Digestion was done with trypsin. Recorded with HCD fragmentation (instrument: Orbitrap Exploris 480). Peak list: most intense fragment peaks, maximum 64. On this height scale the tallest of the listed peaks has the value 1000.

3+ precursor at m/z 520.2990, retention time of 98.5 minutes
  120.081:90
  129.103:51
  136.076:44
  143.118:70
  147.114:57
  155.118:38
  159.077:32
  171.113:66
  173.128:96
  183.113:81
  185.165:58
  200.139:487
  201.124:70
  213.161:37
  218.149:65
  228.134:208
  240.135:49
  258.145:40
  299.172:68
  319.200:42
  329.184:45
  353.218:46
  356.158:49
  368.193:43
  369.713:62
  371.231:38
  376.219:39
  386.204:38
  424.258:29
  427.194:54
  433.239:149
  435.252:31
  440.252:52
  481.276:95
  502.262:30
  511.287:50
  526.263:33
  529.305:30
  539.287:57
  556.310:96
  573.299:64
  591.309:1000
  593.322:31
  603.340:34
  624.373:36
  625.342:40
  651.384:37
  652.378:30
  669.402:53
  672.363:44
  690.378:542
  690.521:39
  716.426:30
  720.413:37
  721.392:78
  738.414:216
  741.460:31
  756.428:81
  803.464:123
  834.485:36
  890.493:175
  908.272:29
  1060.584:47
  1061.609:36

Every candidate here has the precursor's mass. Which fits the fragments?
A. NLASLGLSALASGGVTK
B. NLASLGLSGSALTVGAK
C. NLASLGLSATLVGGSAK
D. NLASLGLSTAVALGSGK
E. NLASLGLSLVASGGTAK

The answer is NLASLGLSLVASGGTAK, option E.

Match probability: 0.99
Identified fragments: y1-H2O at 129.103, internal LG-CO at 143.118, y1 at 147.114, internal AS at 159.077, internal LG at 171.113, internal LV-CO at 185.165, a2 at 200.139, y2-NH3 at 201.124, internal LV at 213.161, y2 at 218.149, b2 at 228.134, internal SLG-H2O at 240.135, internal SLG at 258.145, b3 at 299.172, y3 at 319.200, internal ASLG at 329.184, b4-H2O at 368.193, internal SLGL at 371.231, y4 at 376.219, b4 at 386.204, y5 at 433.239, b5-H2O at 481.276, y6-H2O at 502.262, b6-NH3 at 539.287, b6 at 556.310, y7-H2O at 573.299, y7 at 591.309, b7-H2O at 651.384, b7 at 669.402, y8-H2O at 672.363, y8 at 690.378, b8-H2O at 738.414, b8 at 756.428, y9 at 803.464, y10 at 890.493